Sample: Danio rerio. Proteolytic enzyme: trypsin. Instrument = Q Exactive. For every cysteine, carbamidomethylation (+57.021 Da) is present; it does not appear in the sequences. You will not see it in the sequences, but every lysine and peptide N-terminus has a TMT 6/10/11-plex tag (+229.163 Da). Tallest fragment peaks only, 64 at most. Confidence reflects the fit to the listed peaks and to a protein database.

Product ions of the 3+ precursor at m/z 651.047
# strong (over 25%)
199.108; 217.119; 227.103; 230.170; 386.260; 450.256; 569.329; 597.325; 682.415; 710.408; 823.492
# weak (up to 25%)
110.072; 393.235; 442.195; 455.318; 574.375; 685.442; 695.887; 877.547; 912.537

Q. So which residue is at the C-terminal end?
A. T = threonine.

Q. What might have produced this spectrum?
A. YGFLLPESQIKPT
Reliability: 0.99

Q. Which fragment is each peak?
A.
217.119  y2
574.375  y3
393.235  b1
450.256  b2
597.325  b3
710.408  b4
823.492  b5
199.108  y2-18
569.329  a3
682.415  a4
227.103  int PE
442.195  int PESQ
455.318  int KP
912.537  int PESQIK
230.170  intact tag

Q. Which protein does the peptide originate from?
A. Carboxypeptidase B (cpb1, F1QJN9), residues 384 to 396.